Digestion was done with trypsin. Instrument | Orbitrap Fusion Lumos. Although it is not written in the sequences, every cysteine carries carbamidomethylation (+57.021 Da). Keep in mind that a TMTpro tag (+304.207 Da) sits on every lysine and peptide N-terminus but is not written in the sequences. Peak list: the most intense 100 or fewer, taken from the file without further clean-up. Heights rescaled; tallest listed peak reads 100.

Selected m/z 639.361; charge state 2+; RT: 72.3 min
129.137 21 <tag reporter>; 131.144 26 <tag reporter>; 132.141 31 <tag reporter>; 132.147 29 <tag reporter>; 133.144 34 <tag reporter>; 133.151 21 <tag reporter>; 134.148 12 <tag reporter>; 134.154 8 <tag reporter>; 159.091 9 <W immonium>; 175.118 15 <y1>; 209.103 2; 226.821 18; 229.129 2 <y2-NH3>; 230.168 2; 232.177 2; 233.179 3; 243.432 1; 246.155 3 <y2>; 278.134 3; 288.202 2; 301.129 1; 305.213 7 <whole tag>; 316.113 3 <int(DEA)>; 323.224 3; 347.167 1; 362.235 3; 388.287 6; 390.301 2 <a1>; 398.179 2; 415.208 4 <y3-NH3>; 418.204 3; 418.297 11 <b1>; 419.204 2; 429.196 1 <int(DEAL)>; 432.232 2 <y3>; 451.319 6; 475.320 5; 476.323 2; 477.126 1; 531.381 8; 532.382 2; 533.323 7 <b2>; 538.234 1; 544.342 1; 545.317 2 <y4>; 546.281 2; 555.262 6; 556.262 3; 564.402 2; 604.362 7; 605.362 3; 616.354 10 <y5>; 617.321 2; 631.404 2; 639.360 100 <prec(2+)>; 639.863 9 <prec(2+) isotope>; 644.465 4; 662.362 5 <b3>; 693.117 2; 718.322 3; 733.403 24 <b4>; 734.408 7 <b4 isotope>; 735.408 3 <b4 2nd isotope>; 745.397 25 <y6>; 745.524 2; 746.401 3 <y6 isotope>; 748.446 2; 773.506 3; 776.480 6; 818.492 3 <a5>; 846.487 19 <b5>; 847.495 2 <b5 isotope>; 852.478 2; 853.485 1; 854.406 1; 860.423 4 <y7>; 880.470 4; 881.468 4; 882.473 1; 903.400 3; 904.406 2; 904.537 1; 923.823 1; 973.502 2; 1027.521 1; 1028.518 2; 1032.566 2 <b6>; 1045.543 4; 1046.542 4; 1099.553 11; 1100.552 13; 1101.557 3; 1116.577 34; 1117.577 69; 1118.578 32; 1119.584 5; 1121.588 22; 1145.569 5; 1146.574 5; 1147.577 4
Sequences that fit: {"LDEALWAR": "99%"}
Formula: C52[13C]7H93N13[15N]2O16
Theoretical neutral mass: 1276.7100 Da
Matched intensity: 56%
Bonds covered: 7 of 7
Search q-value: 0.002